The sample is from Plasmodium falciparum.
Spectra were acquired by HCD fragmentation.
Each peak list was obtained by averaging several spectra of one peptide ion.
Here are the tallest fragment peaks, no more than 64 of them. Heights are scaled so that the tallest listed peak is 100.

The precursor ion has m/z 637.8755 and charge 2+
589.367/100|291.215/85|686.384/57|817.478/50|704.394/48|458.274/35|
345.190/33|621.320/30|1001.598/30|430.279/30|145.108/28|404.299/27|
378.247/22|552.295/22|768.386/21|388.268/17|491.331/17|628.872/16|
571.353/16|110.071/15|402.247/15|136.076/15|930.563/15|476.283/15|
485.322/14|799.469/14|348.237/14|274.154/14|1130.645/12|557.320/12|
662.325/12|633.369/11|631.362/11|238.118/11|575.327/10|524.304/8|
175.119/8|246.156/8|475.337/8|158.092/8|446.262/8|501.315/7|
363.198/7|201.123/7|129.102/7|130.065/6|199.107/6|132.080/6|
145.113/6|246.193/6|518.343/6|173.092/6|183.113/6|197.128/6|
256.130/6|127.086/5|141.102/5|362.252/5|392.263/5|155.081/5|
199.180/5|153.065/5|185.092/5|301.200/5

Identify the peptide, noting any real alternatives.
[iTRAQ4plex]-EAILDIITSR - firm, 99%

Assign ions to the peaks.
- y1, 175.119
- y3, 363.198
- y4, 476.283
- y5, 589.367
- y6, 704.394
- y7, 817.478
- y8, 930.563
- y9, 1001.598
- b1, 274.154
- b2, 345.190
- b3, 458.274
- b4, 571.353
- b5, 686.384
- b6, 799.469
- y1-NH3, 158.092
- a1, 246.156
- a3, 430.279
- prec-H2O++, 628.872
- tag ion, 145.108